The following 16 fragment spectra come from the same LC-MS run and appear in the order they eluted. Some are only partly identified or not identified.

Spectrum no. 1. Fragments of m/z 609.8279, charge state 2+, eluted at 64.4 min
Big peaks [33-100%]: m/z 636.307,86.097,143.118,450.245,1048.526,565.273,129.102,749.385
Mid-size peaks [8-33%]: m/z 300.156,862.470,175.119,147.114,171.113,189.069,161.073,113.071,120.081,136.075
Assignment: AVGELLAN[+0.9840]QFR [95%]
Residues whose order the peaks leave open: A1-V2, G3-E4, Q9-F10
Annotated peaks:
636.307: y5
86.097: imm. L/I
143.118: a2
450.245: y3
1048.526: y9
565.273: y4
749.385: y6
300.156: int GEL
862.470: y7
175.119: y1
171.113: b2
120.081: imm. F

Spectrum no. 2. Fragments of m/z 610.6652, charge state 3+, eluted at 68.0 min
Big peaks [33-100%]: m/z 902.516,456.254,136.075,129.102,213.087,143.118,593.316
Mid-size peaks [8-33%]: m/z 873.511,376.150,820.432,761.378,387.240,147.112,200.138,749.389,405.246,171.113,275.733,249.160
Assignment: KYLPDYFPLVHPSPR as its M+1 isotope [90%]
Residues whose order the peaks leave open: K1-L3, P4-F7, P8-V10, P12-R15
Annotated peaks:
902.516: y8
456.254: y4
136.075: imm. Y
213.087: int PD
593.316: y5
376.150: int PDY
387.240: b3-H2O
405.246: b3

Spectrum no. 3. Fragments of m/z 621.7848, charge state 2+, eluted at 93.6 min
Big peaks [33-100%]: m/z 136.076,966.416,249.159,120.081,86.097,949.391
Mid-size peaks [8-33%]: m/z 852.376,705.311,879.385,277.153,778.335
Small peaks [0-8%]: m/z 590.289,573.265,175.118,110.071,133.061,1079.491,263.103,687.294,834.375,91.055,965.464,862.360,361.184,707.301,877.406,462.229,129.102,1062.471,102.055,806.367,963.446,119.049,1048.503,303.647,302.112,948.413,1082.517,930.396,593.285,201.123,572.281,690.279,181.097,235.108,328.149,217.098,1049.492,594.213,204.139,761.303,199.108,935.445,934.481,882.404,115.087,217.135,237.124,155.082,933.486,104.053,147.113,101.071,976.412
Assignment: YLSTALYEFN + a sodium ion in place of a proton (+21.982 Da) (site open) [90%]
Annotated peaks:
136.076: imm. Y
966.416: y8
249.159: a2
120.081: imm. F
86.097: imm. L/I
949.391: y8-NH3
879.385: y7
277.153: b2
778.335: y6
133.061: y1
1079.491: y9
263.103: y2-NH3
862.360: y7-NH3
707.301: y5
1062.471: y9-NH3
963.446: b8
948.413: y8-H2O
201.123: int LS
690.279: y5-NH3
594.213: y4
761.303: y6-NH3
935.445: a8

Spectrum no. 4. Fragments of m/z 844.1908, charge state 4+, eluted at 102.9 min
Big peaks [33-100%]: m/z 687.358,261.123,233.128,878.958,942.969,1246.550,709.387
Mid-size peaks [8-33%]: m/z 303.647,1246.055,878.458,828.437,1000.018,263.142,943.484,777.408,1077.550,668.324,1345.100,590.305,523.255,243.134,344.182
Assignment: VVN[+0.9840]PLGQPVDGLGEIETTATRPVEAAAPGVMQR [25%]; alternatively VVNPLGQ[+0.9840]PVDGLGEIETTATRPVEAAAPGVMQR [10%]
Annotated peaks under the best match:
687.358: y6
942.969: y18^2
709.387: b7
878.458: y17^2
777.408: y15^2
1077.550: b11
590.305: y5
344.182: y6^2

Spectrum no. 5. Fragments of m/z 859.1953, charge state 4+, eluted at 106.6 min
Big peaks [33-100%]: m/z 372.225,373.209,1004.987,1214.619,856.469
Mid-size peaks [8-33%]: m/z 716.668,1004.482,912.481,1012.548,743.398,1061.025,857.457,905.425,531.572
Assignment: KDPSTAADVFSLPHDQLGQLVDSGVIQ[+0.9840]EIPQK [30%]; alternatively KDPSTAADVFSLPHDQLGQLVDSGVIQEIPQ[+0.9840]K [25%]
Annotated peaks under the best match:
372.225: y3
1004.987: b19^2+i
1214.619: y11
856.469: y7
1004.482: b19^2
1012.548: y9
743.398: y6
1061.025: b20^2

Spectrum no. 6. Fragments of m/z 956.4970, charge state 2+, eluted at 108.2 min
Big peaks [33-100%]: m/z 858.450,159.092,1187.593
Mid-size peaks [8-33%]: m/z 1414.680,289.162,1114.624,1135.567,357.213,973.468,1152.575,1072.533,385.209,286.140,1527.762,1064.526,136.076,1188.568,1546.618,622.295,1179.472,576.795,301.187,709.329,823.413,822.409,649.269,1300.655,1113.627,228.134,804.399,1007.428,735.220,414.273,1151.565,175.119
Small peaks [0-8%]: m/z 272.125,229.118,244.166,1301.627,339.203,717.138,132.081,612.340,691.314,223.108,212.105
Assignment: LDGVINIDVDPAC[+57.0215]LVE[+14.0157]R [85%]
Residues whose order the peaks leave open: L1-D2, P11-E16
Annotated peaks:
858.450: y7
1187.593: y10
1414.680: y12
357.213: a4
973.468: y8
1072.533: y9
385.209: b4
286.140: b3
1527.762: y13
823.413: b8-NH3
1300.655: y11
228.134: int IN
175.119: y1
272.125: int DGV
229.118: b2
612.340: b6

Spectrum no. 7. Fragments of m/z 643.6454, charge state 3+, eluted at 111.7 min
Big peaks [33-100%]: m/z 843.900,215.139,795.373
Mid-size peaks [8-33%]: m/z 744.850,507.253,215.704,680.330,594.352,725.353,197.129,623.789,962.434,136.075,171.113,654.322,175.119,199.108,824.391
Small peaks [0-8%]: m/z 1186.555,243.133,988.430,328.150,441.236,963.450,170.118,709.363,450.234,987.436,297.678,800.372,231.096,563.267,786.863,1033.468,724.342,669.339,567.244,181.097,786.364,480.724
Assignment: EIPTELIEAADAFGSTSR and a sodium ion in place of a proton (+21.982 Da), position not fixed by the fragments [90%]
Annotated peaks:
843.900: y16^2
215.139: a2
795.373: y15^2
744.850: y14^2
507.253: y5
680.330: y13^2
725.353: y7
623.789: y12^2
171.113: int PT-CO
654.322: y6
175.119: y1
199.108: int PT
1186.555: b11-H2O
243.133: b2
328.150: int PTE
441.236: b4
450.234: y4
231.096: int TE
786.863: y15-NH3^2
567.244: y11^2
181.097: int PT-H2O
786.364: y15-H2O^2

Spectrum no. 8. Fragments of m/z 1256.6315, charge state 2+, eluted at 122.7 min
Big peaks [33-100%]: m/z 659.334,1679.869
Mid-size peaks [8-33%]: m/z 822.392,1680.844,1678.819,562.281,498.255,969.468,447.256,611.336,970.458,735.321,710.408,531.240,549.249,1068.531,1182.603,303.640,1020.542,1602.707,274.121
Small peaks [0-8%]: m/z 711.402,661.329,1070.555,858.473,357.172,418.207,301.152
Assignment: AAMAGFADVPGTEIIVFYPN[+0.9840]GGVSK [90%]
Residues whose order the peaks leave open: A1-M3, A4-F6, A7-D8, V9-I15, G21-K25
Annotated peaks:
659.334: y7
822.392: y8
562.281: y6
498.255: int PGTEI
969.468: y9
447.256: y5
611.336: int PGTEII
735.321: b8
531.240: b6-H2O
549.249: b6
1068.531: y10
274.121: b3
301.152: int GGVS

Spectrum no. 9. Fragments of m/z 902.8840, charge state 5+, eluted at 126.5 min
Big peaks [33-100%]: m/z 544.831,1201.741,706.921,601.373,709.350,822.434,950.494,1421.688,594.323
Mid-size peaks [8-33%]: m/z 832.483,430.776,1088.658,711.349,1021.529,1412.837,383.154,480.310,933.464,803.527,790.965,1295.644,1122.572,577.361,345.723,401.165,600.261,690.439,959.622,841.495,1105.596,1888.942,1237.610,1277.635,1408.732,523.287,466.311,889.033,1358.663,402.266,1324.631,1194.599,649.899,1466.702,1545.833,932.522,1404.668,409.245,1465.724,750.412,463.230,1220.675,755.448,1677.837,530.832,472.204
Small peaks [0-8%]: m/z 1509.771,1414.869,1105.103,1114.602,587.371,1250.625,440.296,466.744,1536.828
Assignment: RVLAHLLGVELPNPATISEESIVIAHDLTPSDTAQLDANYVK [90%]
Residues whose order the peaks leave open: R1-A4, S18-E19, E20-T29, Y40-K42
Annotated peaks:
544.831: b10^2
1201.741: b11
706.921: b13^2
601.373: b11^2
709.350: y6
822.434: y7
950.494: y8
1421.688: y13
594.323: y5
832.483: b16-H2O^2
430.776: b8^2
1088.658: b10
711.349: y13^2
1021.529: y9
1412.837: b13
480.310: b9^2
933.464: y8-NH3
803.527: b7
790.965: b15^2
1122.572: y10
577.361: b5
345.723: b6^2
401.165: int TPSD
600.261: int PSDTAQ
690.439: b6
959.622: b9
841.495: b16^2
1105.596: b21-NH3^2
1237.610: y11
523.287: y4
889.033: b17-H2O^2
1358.663: y25^2
402.266: b7^2
1324.631: y12
649.899: b12^2
1404.668: y13-NH3
409.245: y3
1465.724: y27^2
755.448: b14^2
472.204: int PSDTA
1105.103: b21-H2O^2
1250.625: y23^2
440.296: b4
466.744: y8-H2O^2
1536.828: b29-NH3^2

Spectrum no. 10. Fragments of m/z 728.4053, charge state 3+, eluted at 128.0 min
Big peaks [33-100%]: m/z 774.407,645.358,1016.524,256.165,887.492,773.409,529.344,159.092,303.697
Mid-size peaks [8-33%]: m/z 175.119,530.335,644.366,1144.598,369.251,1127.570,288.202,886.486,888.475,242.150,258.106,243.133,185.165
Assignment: VGVIVSSGIGGLQELEDQ[+0.9840]IIR [95%]
Residues whose order the peaks leave open: V1-V3, V5-L12, Q18-I19
Annotated peaks:
774.407: y6
645.358: y5
1016.524: y8
256.165: b3
887.492: y7
175.119: y1
530.335: y4
1144.598: y9
369.251: b4
1127.570: y9-NH3
288.202: y2
242.150: int LQ
243.133: int EL

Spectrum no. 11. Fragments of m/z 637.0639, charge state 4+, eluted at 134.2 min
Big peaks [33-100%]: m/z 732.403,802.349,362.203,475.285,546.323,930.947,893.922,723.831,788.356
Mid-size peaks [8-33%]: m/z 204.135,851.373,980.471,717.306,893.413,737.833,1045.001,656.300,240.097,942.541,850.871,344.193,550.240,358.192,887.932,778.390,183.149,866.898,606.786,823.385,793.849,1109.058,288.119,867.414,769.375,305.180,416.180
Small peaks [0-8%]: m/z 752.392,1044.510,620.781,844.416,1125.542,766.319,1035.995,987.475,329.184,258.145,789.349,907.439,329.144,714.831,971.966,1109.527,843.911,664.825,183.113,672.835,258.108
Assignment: GLSAEQVSSMVIAYEPIWAIGTGK with a calcium ion in place of two protons (+37.947 Da); the site is not settled [90%]
Annotated peaks:
732.403: y7
362.203: y4
475.285: y5
546.323: y6
930.947: y17^2
204.135: y2
980.471: y18^2
240.097: int EQ-H2O
942.541: y9
344.193: y4-H2O
358.192: y7-NH3^2
778.390: y14^2
288.119: int SAE
305.180: y3
416.180: int SAEQ
1044.510: y19^2
844.416: y15^2+i
1035.995: y19-NH3^2
329.184: b4
258.145: b3
329.144: int AEQ
971.966: y18-NH3^2
1109.527: y10
843.911: y15^2
258.108: int EQ

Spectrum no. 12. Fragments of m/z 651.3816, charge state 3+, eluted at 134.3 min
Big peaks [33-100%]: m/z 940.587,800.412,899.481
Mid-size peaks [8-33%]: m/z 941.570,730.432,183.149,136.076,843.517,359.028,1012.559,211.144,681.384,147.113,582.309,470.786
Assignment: KISN[+0.9840]IQDVLPLLEEVLK [55%]; alternatively KISNIQ[+0.9840]DVLPLLEEVLK [30%]
Annotated peaks under the best match:
800.412: b7
899.481: b8
730.432: y6
183.149: int LP-CO
843.517: y7
1012.559: b9
211.144: int LP
681.384: int PLLEEV
147.113: y1
582.309: int PLLEE
470.786: y8^2

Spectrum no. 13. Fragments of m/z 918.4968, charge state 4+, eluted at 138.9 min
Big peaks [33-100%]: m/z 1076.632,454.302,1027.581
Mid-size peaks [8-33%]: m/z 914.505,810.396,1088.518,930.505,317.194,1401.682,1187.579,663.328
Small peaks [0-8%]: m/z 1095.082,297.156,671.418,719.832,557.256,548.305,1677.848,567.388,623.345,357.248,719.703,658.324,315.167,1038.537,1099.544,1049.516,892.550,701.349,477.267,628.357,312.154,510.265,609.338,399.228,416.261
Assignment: VNTVITPGTSVDVVVTEVGIAINPNRPDLIEYFK as its M+1 isotope [60%]
Annotated peaks:
930.505: y16^2
1095.082: y19^2
297.156: b3-H2O
315.167: b3
628.357: b6

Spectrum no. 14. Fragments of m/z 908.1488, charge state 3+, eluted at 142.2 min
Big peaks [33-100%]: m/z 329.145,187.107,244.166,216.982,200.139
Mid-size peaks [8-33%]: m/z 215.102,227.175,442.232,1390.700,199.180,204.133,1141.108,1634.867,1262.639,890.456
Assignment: DVNIITAFITPFKEDGSIN[+0.9840]FAALPK [75%]
Annotated peaks:
329.145: b3
187.107: a2
244.166: y2
215.102: b2
227.175: int II
442.232: b4
1390.700: y13
199.180: int II-CO
1141.108: y21^2
1634.867: y15
1262.639: y12

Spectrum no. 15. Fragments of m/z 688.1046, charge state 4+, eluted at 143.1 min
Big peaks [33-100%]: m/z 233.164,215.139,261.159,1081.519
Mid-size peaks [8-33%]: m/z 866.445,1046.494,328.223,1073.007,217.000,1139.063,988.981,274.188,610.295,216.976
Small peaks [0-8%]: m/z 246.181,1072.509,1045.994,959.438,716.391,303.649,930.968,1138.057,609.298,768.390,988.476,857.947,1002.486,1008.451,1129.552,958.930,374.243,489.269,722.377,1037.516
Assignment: TLLFIADDEPVVALLVGNDQVNEVK and a calcium ion in place of two protons (+37.947 Da), position not fixed by the fragments [90%]
Annotated peaks:
233.164: int LF-CO
215.139: b2
261.159: int LF
1081.519: y20^2
866.445: y16^2
328.223: b3
1073.007: y20-NH3^2
988.981: y18^2+i
246.181: y2
1072.509: y20-H2O^2
1045.994: y19^2
716.391: y6
930.968: y17^2
1138.057: y21^2
768.390: y14^2
988.476: y18^2
857.947: y16-NH3^2
1129.552: y21-NH3^2
374.243: int LLF
489.269: y4

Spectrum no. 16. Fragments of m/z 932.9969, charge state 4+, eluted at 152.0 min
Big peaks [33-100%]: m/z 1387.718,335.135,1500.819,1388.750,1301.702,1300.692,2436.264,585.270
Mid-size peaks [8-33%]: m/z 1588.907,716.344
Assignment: GNYAIEGINELRDEVDTLLIISNNN[+0.9840]LLEIVDKK [20%]; alternatively GNYAIEGINELRDEVDTLLIISNN[+0.9840]NLLEIVDKK [20%]; alternatively GNYAIEGINELRDEVDTLLIISN[+0.9840]NNLLEIVDKK [15%]
Annotated peaks under the best match:
1387.718: y12
335.135: b3
1500.819: y13
1301.702: y11+i
1300.692: y11

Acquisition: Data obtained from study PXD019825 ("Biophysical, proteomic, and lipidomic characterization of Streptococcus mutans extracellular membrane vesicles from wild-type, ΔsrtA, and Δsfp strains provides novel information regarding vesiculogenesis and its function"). Taxon: Streptococcus mutans serotype C. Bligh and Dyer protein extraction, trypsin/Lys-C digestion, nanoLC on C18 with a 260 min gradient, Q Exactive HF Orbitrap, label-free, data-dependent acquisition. Conditions of this sample: material: cytoplasmic membrane; medium: Terleckyj defined medium; genotype: sfp deletion. Proteins were proteolysed with trypsin. Which instrument? Q Exactive HF.